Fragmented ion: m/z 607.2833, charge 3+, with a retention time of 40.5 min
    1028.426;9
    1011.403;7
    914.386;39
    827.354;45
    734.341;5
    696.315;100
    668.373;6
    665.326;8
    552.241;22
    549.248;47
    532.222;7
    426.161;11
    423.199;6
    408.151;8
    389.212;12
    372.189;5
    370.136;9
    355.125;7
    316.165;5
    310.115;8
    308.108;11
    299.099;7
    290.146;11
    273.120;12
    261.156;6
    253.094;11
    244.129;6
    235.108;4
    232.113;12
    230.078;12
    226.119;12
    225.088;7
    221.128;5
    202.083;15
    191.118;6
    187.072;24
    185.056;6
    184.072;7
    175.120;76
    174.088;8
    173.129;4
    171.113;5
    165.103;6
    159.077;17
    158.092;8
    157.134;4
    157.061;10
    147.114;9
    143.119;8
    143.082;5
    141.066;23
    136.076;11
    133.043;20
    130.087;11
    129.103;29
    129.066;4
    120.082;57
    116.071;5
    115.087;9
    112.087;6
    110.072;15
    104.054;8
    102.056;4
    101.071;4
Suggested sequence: DHGLEIC[Carbamidomethyl]AAFDSDKNK
Est. probability: 0.90
Modifications: carbamidomethylation on C7; Chemical formula: C76H118N22O28S; Cleavages seen: 7 of 15; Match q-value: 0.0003; From protein: Redox-sensing transcriptional repressor Rex (rex, A0AA87TDX8); Measured neutral mass: 1818.828 Da; Residues whose order the peaks leave open: D1-H2, C7-K14
Explained peaks: immonium F (120.082) | y1-H2O (129.103) | b5 (552.241) | immonium C(cam) (133.043) | immonium H (110.072) | y1-NH3 (130.087) | b2 (253.094) | y1 (147.114) | b3 (310.115) | b6 (665.326) | b4 (423.199) | y2-NH3 (244.129) | y2 (261.156) | immonium E (102.056)
Probably mixed in: ADNSMFC[Carbamidomethyl]VDR (2+), giving y1 (175.120) | b2 (187.072) | y2 (290.146) | y3 (389.212) | y4 (549.248) | y5 (696.315) | y6 (827.354) | y7 (914.386) | y8 (1028.426)

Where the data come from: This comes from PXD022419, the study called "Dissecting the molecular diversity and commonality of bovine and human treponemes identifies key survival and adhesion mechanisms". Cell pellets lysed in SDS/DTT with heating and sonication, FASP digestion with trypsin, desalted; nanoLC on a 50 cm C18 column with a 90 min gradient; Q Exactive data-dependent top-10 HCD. Recorded for this sample: material: cell pellet. Digested with trypsin. Instrument used: Q Exactive.